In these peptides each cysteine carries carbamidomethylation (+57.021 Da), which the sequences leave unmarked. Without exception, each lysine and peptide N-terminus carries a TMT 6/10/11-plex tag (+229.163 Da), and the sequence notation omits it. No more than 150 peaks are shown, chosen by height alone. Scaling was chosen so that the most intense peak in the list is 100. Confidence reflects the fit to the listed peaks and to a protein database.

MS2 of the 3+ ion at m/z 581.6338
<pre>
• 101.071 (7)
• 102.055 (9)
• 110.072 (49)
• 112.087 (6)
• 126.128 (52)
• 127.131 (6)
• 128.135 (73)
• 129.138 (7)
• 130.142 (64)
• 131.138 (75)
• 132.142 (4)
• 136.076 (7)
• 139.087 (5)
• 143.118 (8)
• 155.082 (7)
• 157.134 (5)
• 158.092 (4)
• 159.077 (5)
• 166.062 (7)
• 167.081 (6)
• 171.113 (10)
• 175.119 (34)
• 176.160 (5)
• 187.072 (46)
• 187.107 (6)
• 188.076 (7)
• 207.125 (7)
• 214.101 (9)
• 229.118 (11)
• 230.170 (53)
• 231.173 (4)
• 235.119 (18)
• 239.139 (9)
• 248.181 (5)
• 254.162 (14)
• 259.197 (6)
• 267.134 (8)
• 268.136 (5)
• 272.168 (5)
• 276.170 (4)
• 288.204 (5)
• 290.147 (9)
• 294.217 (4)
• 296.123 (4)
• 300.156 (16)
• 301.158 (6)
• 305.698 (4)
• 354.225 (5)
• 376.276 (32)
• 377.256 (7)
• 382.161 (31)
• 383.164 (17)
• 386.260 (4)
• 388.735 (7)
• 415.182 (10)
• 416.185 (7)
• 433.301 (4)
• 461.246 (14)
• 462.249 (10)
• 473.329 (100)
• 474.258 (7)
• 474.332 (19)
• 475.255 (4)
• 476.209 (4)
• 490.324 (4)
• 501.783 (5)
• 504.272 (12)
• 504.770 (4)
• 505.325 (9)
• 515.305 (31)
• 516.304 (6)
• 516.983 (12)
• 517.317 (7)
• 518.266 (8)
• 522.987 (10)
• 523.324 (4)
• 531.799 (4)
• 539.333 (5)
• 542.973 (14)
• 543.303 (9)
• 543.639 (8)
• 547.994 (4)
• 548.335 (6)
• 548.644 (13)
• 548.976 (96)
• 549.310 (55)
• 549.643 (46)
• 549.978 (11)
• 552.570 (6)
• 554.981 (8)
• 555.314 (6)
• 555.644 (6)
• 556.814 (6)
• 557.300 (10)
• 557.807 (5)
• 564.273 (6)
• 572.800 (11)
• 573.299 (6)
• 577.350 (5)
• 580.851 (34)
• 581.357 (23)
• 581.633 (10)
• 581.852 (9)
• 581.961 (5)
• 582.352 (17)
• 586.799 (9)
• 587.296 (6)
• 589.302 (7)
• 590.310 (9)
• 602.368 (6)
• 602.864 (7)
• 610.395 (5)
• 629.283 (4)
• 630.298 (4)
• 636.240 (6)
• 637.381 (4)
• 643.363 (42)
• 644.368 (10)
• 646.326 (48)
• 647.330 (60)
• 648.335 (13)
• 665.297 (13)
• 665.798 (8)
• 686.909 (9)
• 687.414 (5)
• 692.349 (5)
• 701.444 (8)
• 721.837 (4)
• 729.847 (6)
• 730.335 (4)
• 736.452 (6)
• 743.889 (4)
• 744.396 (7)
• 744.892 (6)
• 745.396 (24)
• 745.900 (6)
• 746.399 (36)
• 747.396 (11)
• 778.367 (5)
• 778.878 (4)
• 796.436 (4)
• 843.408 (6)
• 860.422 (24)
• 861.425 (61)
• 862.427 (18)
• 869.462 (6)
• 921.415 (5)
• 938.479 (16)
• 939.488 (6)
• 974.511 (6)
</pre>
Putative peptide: GLDQPES(+79.97)PHPK - firm, 99%
Modifications: phosphorylation on S7
Elemental formula: C68[13C]8H122N17[15N]2O25P
Precursor error: -0.6 ppm
Intensity explained: 44%
Cleavages seen: 7 of 10
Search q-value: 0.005
Measured neutral mass: 1741.880 Da
Peak annotations: imm Q at 101.071; imm E at 102.055; imm H at 110.072; reporter ion at 126.128; reporter ion at 127.131; reporter ion at 128.135; reporter ion at 129.138; reporter ion at 130.142; reporter ion at 131.138; reporter ion isotope at 132.142; cleaved tag at 230.170; cleaved tag isotope at 231.173; a1+ at 259.197; y3++ at 305.698; y4++ at 354.225; y1+ at 376.276; y5-H3PO4++ at 388.735; y2+ at 473.329; y2+ isotope at 474.332; y7-H3PO4++ at 501.783; b3+ at 515.305; b3+ isotope at 516.304; parent-H3PO4+++ at 548.976; parent-H3PO4+++ isotope at 549.310; parent-H3PO4+++ 2nd isotope at 549.643; parent-H3PO4+++ 3rd isotope at 549.978; parent+++ at 581.633; b9-H3PO4++ at 586.799; b9-H3PO4++ isotope at 587.296; y3+ at 610.395; b4+ at 643.363; b4+ isotope at 644.368; b6+ at 869.462; b7-H3PO4+ at 938.479; b7-H3PO4+ isotope at 939.488

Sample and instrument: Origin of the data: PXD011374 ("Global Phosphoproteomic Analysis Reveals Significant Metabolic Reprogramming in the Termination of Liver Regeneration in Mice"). This sample is of Mus musculus origin. Sample conditions: material: liver; extract: phosphopeptides (IMAC enrichment). Peptides were generated by digestion with trypsin. Acquisition: HCD on Q Exactive Plus.